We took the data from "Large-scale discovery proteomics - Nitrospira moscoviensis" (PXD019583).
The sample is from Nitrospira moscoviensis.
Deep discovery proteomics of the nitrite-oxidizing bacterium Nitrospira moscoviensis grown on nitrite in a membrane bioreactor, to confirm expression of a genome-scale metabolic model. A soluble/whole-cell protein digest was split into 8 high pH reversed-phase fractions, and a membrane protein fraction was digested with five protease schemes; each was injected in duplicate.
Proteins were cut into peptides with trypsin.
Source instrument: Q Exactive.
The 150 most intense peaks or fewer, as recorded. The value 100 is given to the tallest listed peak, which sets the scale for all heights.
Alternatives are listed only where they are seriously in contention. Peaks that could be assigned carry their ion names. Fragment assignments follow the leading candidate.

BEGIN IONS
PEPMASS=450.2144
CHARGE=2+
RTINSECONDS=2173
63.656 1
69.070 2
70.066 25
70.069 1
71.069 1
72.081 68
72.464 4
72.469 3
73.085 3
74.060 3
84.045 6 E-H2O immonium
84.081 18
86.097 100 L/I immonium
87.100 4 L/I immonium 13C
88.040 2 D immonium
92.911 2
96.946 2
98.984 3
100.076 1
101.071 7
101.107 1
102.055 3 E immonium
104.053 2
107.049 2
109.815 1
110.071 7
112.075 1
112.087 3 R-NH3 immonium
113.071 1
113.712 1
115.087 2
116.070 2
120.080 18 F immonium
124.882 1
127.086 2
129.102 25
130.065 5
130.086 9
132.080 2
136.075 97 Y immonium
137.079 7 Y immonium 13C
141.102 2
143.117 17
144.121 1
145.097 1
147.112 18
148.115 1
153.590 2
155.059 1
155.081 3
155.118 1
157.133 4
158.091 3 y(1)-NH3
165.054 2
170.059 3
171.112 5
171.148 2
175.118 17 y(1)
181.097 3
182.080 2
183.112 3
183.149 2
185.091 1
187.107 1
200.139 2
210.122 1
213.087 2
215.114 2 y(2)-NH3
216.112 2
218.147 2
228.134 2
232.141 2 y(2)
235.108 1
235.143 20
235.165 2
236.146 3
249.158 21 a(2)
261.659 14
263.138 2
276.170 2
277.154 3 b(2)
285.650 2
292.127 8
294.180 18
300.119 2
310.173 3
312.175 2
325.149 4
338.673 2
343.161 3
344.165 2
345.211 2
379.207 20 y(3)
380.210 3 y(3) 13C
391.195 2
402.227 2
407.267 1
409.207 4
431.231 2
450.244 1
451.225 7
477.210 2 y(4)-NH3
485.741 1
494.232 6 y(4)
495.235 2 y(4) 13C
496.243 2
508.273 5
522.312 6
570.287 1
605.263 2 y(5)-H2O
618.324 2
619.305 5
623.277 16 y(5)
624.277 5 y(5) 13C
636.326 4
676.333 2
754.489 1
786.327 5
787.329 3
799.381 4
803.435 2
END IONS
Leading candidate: LYEDFGR
Assignment confidence: almost certain, 99%
Modifications: none
Formula: C41H58N10O13
Precursor mass error: -4.7 ppm
Matched intensity: 43%
Bonds covered: 5 of 6
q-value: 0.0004
From protein: Putative ABC-type transport system, ATPase component (NITMOv2_4056, A0A0K2GHL6)
Position in protein: 567-573
Measured neutral mass: 898.414 Da
Stretches of unproven order: L1-Y2